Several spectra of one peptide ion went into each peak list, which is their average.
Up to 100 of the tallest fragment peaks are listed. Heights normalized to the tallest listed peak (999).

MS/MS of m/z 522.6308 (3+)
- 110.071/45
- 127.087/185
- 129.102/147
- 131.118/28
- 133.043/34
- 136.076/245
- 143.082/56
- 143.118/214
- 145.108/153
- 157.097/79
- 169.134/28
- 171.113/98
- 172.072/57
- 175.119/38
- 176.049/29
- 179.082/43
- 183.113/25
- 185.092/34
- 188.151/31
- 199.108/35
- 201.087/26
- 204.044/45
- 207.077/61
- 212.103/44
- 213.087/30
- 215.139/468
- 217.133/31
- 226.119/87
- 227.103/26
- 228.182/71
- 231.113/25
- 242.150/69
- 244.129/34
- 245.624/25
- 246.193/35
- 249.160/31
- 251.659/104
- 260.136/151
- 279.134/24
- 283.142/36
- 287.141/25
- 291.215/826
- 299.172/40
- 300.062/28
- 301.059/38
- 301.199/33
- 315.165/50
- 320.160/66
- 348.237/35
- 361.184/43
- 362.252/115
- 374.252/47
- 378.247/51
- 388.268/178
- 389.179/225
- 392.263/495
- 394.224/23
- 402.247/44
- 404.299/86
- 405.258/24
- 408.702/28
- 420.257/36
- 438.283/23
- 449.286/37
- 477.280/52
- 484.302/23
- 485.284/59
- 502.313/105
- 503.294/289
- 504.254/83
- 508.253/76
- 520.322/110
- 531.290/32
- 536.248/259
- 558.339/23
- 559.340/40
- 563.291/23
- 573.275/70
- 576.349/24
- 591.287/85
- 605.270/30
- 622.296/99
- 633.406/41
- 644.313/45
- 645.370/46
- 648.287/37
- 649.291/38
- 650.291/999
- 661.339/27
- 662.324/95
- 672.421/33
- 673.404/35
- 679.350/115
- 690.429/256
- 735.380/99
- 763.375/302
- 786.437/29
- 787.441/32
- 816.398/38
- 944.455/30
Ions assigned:
291.215: y1
392.263: y2
520.322: y3
633.406: y4
690.429: y5
260.136: b1
389.179: b2
536.248: b3
650.291: b4
763.375: b5
374.252: y2-H2O
502.313: y3-H2O
503.294: y3-NH3
251.659: y3-H2O²⁺
672.421: y5-H2O
673.404: y5-NH3
645.370: y10-NH3²⁺
361.184: a2
508.253: a3
622.296: a4
735.380: a5
143.118: int IG-CO
171.113: int IG
242.150: int LQ
299.172: int GLQ
145.108: tag ion
Top hit: (+144.10)-DEFNLIGLQTK(+144.10)
Match confidence: 99%
Chemical formula: C65[13C]6H116N16[15N]2O21 | Share of listed intensity explained: 55% | Order not shown by the fragments: none

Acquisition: The analysed material came from Plasmodium falciparum. Dissociation method: HCD.